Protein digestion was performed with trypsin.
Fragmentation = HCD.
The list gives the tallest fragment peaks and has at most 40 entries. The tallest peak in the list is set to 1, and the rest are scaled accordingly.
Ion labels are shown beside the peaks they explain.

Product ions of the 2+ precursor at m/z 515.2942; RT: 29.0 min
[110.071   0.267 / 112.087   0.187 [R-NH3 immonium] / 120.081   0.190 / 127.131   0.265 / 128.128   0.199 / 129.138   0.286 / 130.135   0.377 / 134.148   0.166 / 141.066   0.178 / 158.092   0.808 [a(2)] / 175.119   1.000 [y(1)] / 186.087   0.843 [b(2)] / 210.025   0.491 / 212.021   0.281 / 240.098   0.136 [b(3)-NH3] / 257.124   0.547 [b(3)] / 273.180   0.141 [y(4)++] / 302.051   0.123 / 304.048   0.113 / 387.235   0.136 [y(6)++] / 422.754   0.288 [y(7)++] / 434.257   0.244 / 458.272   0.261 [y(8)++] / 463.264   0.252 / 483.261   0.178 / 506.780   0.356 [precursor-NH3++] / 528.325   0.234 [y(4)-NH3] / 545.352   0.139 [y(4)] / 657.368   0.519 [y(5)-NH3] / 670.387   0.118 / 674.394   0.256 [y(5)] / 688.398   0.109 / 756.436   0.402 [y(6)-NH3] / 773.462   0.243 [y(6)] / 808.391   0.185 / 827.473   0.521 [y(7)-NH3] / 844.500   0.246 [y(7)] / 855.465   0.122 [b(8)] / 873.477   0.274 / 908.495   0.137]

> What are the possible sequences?
NAAVELTRR [99%]

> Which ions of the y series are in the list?
y1, y4, y5, y6, y7 and y8.

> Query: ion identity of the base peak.
At m/z 175.119: y(1), corresponding to the last residue (R), charge 1+.

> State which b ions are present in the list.
b2, b3 and b8.

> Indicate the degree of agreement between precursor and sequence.
Theory gives m/z 515.2936; the error is then +1.1 ppm.